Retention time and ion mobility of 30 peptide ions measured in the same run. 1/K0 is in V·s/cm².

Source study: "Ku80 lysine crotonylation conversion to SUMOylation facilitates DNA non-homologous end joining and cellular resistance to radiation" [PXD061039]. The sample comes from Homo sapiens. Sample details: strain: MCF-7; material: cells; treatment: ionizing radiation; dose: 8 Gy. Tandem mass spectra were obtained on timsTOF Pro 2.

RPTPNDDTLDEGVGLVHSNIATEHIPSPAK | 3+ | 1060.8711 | 42.8 min | 1.200
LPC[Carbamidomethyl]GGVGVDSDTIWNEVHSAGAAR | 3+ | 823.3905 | 53.6 min | 1.045
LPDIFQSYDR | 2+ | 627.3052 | 49.3 min | 0.940
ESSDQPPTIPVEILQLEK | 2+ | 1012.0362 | 71.6 min | 1.181
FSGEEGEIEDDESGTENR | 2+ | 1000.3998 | 16.5 min | 1.113
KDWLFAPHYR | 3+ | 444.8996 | 25.8 min | 0.779
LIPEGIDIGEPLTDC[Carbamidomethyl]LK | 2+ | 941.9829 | 70.0 min | 1.171
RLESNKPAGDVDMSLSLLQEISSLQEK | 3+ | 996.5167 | 73.1 min | 1.072
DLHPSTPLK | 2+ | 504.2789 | 10.4 min | 0.849
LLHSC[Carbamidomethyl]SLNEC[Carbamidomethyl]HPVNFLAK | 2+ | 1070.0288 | 30.3 min | 1.267
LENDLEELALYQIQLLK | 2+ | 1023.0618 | 84.4 min | 1.298
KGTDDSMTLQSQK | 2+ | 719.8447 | 5.7 min | 1.008
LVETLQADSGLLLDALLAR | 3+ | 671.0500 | 86.0 min | 0.960
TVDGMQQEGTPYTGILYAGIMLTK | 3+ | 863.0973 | 80.3 min | 1.104
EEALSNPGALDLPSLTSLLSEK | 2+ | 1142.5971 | 82.4 min | 1.285
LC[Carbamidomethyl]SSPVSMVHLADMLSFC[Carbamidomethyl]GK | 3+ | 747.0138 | 74.5 min | 0.900
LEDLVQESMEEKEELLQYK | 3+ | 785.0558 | 57.3 min | 0.999
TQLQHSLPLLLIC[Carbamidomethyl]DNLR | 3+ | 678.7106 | 67.5 min | 0.953
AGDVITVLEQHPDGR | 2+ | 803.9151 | 33.5 min | 1.101
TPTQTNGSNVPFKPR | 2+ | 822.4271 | 10.6 min | 1.099
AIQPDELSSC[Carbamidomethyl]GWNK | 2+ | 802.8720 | 31.4 min | 1.038
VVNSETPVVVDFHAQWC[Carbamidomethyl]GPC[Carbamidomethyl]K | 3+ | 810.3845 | 48.6 min | 0.984
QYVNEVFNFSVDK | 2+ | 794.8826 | 53.5 min | 1.050
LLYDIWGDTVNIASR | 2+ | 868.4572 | 74.2 min | 1.100
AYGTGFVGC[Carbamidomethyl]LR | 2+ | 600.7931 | 32.1 min | 0.934
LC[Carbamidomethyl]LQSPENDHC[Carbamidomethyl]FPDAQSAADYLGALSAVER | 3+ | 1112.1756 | 73.8 min | 1.034
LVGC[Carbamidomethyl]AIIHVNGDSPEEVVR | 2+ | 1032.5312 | 40.8 min | 1.262
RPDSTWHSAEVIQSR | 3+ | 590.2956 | 11.8 min | 0.828
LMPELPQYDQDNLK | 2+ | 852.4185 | 45.7 min | 1.103
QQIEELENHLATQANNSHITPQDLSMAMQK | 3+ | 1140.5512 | 54.1 min | 1.145